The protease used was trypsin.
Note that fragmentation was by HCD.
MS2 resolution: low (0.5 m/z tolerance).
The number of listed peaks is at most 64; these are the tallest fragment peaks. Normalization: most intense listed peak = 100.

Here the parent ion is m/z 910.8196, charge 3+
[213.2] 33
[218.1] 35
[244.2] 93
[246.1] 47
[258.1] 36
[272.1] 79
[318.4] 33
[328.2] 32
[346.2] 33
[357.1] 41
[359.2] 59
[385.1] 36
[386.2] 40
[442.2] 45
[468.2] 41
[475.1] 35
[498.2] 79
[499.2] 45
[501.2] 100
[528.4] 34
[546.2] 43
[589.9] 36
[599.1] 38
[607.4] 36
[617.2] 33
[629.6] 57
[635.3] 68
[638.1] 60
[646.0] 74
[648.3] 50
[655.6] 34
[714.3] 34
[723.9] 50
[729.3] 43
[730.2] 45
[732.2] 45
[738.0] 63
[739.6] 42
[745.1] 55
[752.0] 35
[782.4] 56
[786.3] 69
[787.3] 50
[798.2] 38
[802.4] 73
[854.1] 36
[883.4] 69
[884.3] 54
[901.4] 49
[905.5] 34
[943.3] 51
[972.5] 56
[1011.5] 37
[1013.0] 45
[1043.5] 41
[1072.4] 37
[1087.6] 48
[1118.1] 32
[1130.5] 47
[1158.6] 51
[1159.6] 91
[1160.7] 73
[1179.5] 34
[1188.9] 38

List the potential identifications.
1. DGALAEIRNESIGFVFQTFHLLPR: 99%

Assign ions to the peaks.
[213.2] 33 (?)
[218.1] 35 (?)
[244.2] 93 (?)
[246.1] 47 (?)
[258.1] 36 (?)
[272.1] 79 (y2)
[318.4] 33 (?)
[328.2] 32 (?)
[346.2] 33 (?)
[357.1] 41 (b4)
[359.2] 59 (?)
[385.1] 36 (y3)
[386.2] 40 (?)
[442.2] 45 (?)
[468.2] 41 (?)
[475.1] 35 (?)
[498.2] 79 (y4)
[499.2] 45 (?)
[501.2] 100 (?)
[528.4] 34 (?)
[546.2] 43 (?)
[589.9] 36 (?)
[599.1] 38 (?)
[607.4] 36 (?)
[617.2] 33 (?)
[629.6] 57 (?)
[635.3] 68 (y5 or b12++)
[638.1] 60 (?)
[646.0] 74 (?)
[648.3] 50 (?)
[655.6] 34 (?)
[714.3] 34 (?)
[723.9] 50 (?)
[729.3] 43 (?)
[730.2] 45 (?)
[732.2] 45 (?)
[738.0] 63 (?)
[739.6] 42 (?)
[745.1] 55 (?)
[752.0] 35 (?)
[782.4] 56 (y6)
[786.3] 69 (?)
[787.3] 50 (?)
[798.2] 38 (?)
[802.4] 73 (?)
[854.1] 36 (?)
[883.4] 69 (y7)
[884.3] 54 (?)
[901.4] 49 (?)
[905.5] 34 (?)
[943.3] 51 (?)
[972.5] 56 (?)
[1011.5] 37 (y8)
[1013.0] 45 (?)
[1043.5] 41 (?)
[1072.4] 37 (?)
[1087.6] 48 (y18++)
[1118.1] 32 (?)
[1130.5] 47 (?)
[1158.6] 51 (y9)
[1159.6] 91 (?)
[1160.7] 73 (?)
[1179.5] 34 (?)
[1188.9] 38 (?)

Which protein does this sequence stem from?
Uncharacterized ABC transporter ATP-binding protein YvrO (yvrO, O34979), residues 74 to 97.

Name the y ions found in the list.
y2, y3, y4, y6, y7, y8, y9 and y18.

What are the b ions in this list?
b4.